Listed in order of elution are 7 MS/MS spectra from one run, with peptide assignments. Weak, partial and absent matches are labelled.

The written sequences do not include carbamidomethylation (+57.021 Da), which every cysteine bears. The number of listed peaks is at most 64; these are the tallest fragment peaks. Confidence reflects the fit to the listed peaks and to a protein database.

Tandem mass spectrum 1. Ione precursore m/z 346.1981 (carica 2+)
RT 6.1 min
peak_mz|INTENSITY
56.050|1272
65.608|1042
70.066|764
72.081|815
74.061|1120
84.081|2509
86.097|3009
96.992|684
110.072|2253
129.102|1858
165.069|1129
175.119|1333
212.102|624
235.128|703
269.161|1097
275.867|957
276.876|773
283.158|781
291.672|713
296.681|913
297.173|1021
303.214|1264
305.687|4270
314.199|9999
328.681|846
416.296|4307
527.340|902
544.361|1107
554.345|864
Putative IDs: no reliable match

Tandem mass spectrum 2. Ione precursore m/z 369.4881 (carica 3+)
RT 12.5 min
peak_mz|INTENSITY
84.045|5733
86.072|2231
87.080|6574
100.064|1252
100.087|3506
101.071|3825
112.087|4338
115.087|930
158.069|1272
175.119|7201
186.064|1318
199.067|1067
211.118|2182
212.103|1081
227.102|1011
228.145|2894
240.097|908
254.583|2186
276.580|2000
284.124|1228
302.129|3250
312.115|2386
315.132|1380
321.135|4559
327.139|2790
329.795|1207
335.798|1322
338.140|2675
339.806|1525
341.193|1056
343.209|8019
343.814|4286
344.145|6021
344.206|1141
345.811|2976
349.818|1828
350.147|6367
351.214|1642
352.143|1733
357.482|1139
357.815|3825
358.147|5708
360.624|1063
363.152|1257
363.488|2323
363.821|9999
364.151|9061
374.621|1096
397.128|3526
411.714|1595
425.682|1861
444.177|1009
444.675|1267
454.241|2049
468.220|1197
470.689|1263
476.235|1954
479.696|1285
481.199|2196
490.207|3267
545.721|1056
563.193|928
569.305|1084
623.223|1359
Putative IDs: none found

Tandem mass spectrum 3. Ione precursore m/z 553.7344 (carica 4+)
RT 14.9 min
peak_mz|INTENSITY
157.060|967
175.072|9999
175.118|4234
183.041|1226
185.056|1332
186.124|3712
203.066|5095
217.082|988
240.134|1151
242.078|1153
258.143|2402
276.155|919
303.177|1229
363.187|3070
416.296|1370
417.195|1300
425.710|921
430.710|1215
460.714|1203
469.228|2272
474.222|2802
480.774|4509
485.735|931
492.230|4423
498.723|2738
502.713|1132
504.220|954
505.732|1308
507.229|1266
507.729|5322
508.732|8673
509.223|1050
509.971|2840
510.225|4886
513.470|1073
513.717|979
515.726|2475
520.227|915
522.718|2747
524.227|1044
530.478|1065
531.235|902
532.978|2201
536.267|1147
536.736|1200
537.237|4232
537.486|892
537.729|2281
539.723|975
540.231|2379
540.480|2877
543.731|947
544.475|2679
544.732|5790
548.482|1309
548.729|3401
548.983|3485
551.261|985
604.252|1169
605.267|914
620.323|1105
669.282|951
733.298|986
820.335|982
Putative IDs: unassigned

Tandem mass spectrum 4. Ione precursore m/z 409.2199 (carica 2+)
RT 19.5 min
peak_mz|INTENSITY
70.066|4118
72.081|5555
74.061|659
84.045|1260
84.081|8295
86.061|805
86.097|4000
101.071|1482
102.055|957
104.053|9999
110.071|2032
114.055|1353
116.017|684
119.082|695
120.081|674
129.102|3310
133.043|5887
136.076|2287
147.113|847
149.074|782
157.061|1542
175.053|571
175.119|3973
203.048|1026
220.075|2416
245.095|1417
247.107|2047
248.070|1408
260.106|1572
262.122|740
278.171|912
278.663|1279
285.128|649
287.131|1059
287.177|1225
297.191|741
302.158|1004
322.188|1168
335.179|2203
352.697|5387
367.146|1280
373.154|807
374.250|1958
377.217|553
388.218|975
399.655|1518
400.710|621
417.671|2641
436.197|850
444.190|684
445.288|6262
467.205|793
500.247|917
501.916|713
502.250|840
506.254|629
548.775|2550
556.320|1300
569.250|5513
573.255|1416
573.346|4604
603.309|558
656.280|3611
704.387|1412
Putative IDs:
  [+42.0106]-AMQAAKR, 0.99
Chemical formula: C33H60N12O10S
Error: -2.9 ppm
Backbone bonds with an ion: 5 of 6
Protein: Splicing factor 3B subunit 6 (SF3B6, Q9Y3B4)
Protein positions: 2-8
Organism: Homo sapiens
Interpreted peaks:
84.045 Q-NH3 immonium
84.081 K-NH3 immonium
86.061 a1
101.071 Q immonium
104.053 M immonium
114.055 b1
175.119 y1
245.095 b2
278.663 y5-NH3++
287.177 y5++
352.697 y6++
373.154 b3
374.250 y3
400.710 prec-NH3++
444.190 b4
445.288 y4
556.320 y5-NH3
573.346 y5
704.387 y6

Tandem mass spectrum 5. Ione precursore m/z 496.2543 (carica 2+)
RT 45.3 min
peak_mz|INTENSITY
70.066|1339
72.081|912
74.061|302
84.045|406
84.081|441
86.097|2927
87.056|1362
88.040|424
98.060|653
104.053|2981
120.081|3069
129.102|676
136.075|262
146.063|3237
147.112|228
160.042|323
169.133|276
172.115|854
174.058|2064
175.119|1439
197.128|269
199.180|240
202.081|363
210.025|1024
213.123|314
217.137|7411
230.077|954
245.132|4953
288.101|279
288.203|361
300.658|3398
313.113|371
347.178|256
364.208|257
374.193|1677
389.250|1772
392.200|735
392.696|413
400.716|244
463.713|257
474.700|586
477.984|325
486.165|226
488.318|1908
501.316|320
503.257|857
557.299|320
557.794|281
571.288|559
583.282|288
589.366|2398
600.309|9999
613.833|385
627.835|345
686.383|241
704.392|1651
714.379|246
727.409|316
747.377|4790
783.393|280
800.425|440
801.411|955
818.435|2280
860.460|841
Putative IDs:
  MLFPEAQR, 0.75
Interpreted peaks:
70.066 P immonium
84.045 E-H2O immonium
86.097 L/I immonium
104.053 M immonium
120.081 F immonium
175.119 y1
217.137 a2
245.132 b2
300.658 y5++
364.208 a3
374.193 y6++
392.200 b3
503.257 y4
583.282 y5-NH3
600.309 y5
747.377 y6
860.460 y7

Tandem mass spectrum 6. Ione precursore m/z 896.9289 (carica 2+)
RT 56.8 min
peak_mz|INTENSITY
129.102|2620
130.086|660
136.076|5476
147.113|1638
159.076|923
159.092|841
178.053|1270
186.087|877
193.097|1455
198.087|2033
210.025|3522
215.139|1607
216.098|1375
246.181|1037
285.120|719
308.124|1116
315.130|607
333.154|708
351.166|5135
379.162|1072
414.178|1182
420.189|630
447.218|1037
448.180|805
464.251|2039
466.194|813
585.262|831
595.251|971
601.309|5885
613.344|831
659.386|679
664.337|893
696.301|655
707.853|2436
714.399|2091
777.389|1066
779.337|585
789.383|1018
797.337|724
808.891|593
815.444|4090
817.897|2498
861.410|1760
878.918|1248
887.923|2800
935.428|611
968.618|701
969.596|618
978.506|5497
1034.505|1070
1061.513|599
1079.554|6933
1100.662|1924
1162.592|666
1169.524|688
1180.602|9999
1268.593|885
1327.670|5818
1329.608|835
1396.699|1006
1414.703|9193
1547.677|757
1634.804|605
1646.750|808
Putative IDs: unidentified

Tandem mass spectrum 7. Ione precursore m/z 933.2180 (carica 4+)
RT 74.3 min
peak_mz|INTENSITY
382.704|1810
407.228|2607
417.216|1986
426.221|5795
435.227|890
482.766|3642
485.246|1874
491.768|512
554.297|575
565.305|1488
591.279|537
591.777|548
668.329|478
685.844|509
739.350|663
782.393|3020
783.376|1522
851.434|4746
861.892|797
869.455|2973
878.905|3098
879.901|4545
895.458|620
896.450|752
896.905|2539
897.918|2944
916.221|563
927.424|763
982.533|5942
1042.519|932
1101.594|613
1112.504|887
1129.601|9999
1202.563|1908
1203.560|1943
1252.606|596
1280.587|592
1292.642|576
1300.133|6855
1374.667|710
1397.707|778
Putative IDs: not identified

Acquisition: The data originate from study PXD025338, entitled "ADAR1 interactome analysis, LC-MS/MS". Organism(s): Homo sapiens. Conditions of this sample: strain: HEK-293T; material: cells. The digesting enzyme was trypsin. Instrument and fragmentation method: Q Exactive, HCD.